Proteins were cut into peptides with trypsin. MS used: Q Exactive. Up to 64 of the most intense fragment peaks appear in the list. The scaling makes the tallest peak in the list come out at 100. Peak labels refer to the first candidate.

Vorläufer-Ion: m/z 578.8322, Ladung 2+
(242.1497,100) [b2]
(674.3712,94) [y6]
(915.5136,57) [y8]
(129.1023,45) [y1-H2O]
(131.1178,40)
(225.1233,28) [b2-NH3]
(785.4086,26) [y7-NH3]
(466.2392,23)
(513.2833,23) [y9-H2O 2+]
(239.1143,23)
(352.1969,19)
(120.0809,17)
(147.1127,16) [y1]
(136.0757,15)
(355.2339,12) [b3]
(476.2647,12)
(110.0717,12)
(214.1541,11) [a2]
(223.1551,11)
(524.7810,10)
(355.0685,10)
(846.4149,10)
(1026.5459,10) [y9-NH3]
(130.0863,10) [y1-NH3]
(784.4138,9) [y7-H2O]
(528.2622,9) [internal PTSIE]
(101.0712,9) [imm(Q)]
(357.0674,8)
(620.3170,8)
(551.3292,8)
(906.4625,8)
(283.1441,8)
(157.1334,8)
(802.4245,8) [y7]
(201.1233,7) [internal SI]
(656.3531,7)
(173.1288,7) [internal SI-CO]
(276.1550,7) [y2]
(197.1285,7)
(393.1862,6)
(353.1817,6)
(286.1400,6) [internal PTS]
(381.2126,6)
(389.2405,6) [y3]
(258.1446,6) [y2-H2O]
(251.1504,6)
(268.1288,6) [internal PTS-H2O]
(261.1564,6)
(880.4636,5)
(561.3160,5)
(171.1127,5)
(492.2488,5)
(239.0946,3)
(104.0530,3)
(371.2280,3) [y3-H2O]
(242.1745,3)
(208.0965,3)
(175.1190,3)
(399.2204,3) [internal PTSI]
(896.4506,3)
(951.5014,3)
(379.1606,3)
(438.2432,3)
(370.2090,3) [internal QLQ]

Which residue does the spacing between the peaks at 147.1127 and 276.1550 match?
Gap: 129.0423 | Match: glutamate (E) | Residue mass: 129.0426

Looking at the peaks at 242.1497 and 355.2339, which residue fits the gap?
The difference is 113.0842, which corresponds to leucine or isoleucine (L/I), residue mass 113.0841.

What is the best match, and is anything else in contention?
IQLQPTSIEK
Confidence: 99%
Close rivals: nothing close

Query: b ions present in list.
b2 and b3.

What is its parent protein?
Mannose-1-phosphate guanylyltransferase catalytic subunit beta (GMPPB, Q9Y5P6), residues 186 to 195.